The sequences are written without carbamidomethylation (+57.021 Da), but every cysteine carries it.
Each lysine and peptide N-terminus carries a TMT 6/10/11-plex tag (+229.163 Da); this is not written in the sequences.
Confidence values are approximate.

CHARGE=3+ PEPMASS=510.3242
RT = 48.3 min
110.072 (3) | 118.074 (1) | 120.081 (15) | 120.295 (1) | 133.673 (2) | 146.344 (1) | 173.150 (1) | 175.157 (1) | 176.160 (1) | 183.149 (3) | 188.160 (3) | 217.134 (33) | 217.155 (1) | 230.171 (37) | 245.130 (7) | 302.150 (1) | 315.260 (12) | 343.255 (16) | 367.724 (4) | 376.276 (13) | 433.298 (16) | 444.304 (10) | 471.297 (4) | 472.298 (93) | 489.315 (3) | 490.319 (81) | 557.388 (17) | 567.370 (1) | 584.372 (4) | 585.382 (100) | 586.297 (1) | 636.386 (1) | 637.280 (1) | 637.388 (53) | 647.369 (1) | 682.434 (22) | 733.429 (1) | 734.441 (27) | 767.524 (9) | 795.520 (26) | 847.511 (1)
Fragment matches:
120.08  imm(F)
217.13  internal PF-CO
217.16  y2 2+
230.17  whole tag
245.13  internal PF
302.15  internal PFG
315.26  a1
343.26  b1
367.72  y5 2+
376.28  y1
433.30  y2
444.30  a2
472.30  b2
490.32  y3
557.39  a3
567.37  b3-H2O
585.38  b3
637.39  y4
682.43  b4
734.44  y5
767.52  a5
795.52  b5
Proposed sequence: IEIPLPFGGK
Reliability: 0.99
Precursor error: +5.0 ppm
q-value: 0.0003
Measured neutral mass: 1527.951 Da

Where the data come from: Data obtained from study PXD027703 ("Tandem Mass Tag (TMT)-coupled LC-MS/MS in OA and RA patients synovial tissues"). Material from Homo sapiens was analysed. Experimental condition: run type: fraction series; material: synovial tissue; mixed groups: rheumatoid arthritis pools and osteoarthritis pools; extract: high pH reversed-phase peptide fraction. The peptides come from proteins digested with trypsin. These are HCD spectra acquired on Q Exactive.